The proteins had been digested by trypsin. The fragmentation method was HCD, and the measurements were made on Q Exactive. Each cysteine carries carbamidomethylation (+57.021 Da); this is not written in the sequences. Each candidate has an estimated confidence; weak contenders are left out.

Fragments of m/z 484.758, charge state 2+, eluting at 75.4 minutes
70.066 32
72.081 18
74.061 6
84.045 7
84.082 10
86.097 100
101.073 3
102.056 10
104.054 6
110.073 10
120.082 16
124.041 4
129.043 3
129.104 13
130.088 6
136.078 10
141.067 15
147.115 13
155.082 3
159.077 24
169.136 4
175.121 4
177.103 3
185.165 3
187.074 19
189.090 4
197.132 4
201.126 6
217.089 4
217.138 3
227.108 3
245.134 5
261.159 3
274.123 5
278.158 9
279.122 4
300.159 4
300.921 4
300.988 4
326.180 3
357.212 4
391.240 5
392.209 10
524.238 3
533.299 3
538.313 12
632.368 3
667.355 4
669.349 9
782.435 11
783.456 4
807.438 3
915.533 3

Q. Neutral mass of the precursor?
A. 967.501 Da, which is the difference m/z − 1.00728 multiplied by 2.

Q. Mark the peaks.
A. 84.05 [imm E-H2O], 84.08 [imm K-NH3], 86.10 [imm L/I], 102.06 [imm E], 104.05 [imm M], 120.08 [imm F], 129.10 [y1-H2O], 130.09 [y1-NH3], 147.12 [y1], 159.08 [a2], 187.07 [b2], 217.14 [int LM-CO], 245.13 [int LM], 278.16 [y2], 279.12 [int MF], 300.16 [b3], 391.24 [y3], 538.31 [y4], 669.35 [y5], 782.44 [y6]

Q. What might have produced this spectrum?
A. GELMFLMK [99%]

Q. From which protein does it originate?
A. Chromobox protein homolog 1 (CBX1, P83916), residues 130 to 137 (other genes whose proteins hold it: 1).

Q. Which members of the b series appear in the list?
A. b2 and b3.

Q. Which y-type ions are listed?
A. y1, y2, y3, y4, y5 and y6.